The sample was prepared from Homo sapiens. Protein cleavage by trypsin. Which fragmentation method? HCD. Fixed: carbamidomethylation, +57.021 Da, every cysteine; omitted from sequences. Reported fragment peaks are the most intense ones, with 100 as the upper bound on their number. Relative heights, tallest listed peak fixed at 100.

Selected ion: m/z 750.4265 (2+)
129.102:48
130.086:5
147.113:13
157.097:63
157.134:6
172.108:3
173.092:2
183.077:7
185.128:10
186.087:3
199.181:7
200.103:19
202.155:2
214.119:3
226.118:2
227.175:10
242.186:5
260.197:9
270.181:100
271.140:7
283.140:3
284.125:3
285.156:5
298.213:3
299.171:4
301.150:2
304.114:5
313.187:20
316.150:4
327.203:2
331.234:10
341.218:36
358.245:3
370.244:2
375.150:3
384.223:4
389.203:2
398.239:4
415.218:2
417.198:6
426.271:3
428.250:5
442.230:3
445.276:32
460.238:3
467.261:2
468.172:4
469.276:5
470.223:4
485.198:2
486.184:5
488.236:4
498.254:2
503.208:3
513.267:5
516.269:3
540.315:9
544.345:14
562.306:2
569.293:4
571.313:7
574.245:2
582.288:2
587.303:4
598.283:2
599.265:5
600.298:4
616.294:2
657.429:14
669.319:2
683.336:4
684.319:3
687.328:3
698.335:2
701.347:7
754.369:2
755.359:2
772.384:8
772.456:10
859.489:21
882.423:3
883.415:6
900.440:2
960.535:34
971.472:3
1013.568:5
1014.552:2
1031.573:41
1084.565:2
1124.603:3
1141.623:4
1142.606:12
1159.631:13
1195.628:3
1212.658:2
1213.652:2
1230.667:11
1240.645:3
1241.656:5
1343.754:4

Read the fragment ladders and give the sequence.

Since the precursor at m/z 750.4265 has charge 2+, its neutral mass is 1498.838 Da.

y series, read from the C-terminus, starting from water plus a proton (19.018):
y1 147.113: +128.095 = K
y2 260.197: +113.084 = L/I
y3 331.234: +71.037 = A
y4 445.276: +114.042 = N
y5 544.345: +99.069 = V
y6 657.429: +113.084 = L/I
y7 772.456: +115.027 = D
y8 859.489: +87.033 = S
y9 960.535: +101.046 = T
y10 1031.573: +71.038 = A
y11 1159.631: +128.058 = Q
y12 1230.667: +71.036 = A
y13 1343.754: +113.087 = L/I
Beyond the last y ion, up to the whole peptide (MH+): 156.09 = possibly R, or G + V

b ladder as read from the N-terminus, with a proton (1.007) as the base:
b? 157.097: +156.090 = possibly R, or G + V
b? 270.181: +113.084 = L/I
b? 341.218: +71.037 = A
b? 469.276: +128.058 = Q
b? 540.315: +71.039 = A
b? 1240.645: +700.330 = an open gap
Spacing between the final b ion and MH+ minus water: 241.19 = possibly K + L/I

Partial sequence: [156.090 Da]LAQATSDLVNALK. Read L as L or I.

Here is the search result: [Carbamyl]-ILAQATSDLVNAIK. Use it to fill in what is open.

156.090: [Carbamyl]-I, 156.090 by calculation
The whole peptide comes to 1498.836 Da, against 1498.838 measured.

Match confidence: very high, 99%
Identified fragments: b2 (270.181) | b1 (157.097) | a1 (129.102) | y10 (1031.573) | b3 (341.218) | y9 (960.535) | y4 (445.276) | y8 (859.489) | int(LAQ) (313.187) | int(AQ) (200.103) | y5 (544.345) | y6 (657.429) | y11 (1159.631) | y1 (147.113) | y11-NH3 (1142.606) | y12 (1230.667) | y7 (772.456) | int(LA) (185.128) | y3 (331.234) | y2 (260.197) | b5 (540.315) | int(AQA) (271.140) | y11-H2O++ (571.313) | int(LA-CO) (157.134) | int(TSDL) (417.198) | y10-H2O (1013.568) | y1-NH3 (130.086) | int(VNA) (285.156) | y4-NH3 (428.250) | a2 (242.186) | int(TSD) (304.114) | b4 (469.276) | y13 (1343.754) | int(NAI) (299.171) | int(LVNA) (398.239) | y11-H2O (1141.623) | int(LAQA) (384.223) | int(SDL) (316.150) | int(NA) (186.087) | int(QAT-H2O) (283.140) | int(ATSD) (375.150) | int(AQ-CO) (172.108) | int(VN) (214.119) | b12 (1240.645) | int(DLVN) (442.230) | int(AT) (173.092) | int(SDLV) (415.218) | int(LVN) (327.203) | y12-NH3 (1213.652) | y12-H2O (1212.658) | int(QAT) (301.150) | y10-NH3 (1014.552)